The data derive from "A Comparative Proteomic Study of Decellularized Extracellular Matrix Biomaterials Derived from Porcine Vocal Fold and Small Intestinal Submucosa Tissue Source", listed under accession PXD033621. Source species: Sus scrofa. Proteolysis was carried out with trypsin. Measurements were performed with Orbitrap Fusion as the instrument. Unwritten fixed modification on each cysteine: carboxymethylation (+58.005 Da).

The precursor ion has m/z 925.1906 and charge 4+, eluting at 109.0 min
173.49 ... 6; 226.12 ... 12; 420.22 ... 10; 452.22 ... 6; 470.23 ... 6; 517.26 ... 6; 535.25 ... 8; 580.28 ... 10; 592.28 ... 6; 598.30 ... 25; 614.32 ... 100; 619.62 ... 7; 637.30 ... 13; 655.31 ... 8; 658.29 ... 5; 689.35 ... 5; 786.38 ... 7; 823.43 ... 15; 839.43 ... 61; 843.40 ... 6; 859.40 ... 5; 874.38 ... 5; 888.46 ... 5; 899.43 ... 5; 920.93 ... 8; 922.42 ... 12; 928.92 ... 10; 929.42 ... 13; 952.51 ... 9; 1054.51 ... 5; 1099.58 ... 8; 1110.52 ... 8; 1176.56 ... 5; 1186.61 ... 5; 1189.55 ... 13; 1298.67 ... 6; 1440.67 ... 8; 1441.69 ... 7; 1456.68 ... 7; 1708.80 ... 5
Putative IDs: {"TGDAGPVGPP(ox)GP(ox)PGPP(ox)GPPGPPSGGFDFSFLPQPP(ox)QEK": "15%", "TGDAGPVGPP(ox)GPP(ox)GPPGP(ox)PGPPSGGFDFSFLPQPP(ox)QEK": "10%", "TGDAGPVGPP(ox)GP(ox)PGPPGPP(ox)GPPSGGFDFSFLPQPP(ox)QEK": "10%", "something else": "65%"}
The doubt is over which residue is modified.
Interpreted peaks, assuming the first: y4 = 517.26, y5 = 614.32, y7 = 839.43, y7^2+ = 420.22, y8 = 952.51, y9 = 1099.58, y10 = 1186.61, b8 = 655.31, b11 = 922.42, b14 = 1189.55, b17 = 1456.68, b7-H2O = 580.28, b8-H2O = 637.30, p-NH3^4+ = 920.93, PQ internal = 226.12, PP(ox)GP(ox)PG internal = 535.25